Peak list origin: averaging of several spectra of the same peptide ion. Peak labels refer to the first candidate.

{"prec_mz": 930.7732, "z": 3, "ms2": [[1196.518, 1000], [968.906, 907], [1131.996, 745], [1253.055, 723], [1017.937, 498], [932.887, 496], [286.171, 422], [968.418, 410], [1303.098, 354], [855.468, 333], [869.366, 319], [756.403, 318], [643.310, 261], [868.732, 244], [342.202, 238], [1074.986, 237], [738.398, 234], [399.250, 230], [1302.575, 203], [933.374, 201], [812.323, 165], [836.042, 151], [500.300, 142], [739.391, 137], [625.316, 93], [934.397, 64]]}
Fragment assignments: y16(2+) (932.887); y17(2+) +A (968.418); y18(2+) +V (1017.937); y20(2+) +DL (1131.996); y21(2+) +E (1196.518); y22(2+) +L (1253.055); y23(2+) +V (1302.575); y23(3+) (868.732); b3 +SVV (286.171); b4 +L (399.250); b6 +ED (643.310); b7 +L (756.403); b8 +V (855.468); b6-H2O (625.316); b7-H2O (738.398); internal-VLE (342.202); b7-H2O 13C (739.391); y16(2+) 13C (933.374); y17(2+) 13C (968.906)
Best match: SVVLEDLVAELEDDDDDKEDEAAKK 90%
Mods: none; Elemental formula: C116H188N28O51; Calculated mass: 2789.2978 Da; Matched intensity: 84%; Backbone bonds with an ion: 8 of 24; Stretches of unproven order: S1-V2, E10-K25

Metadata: The sample comes from Zea mays. Fragmentation type: CID.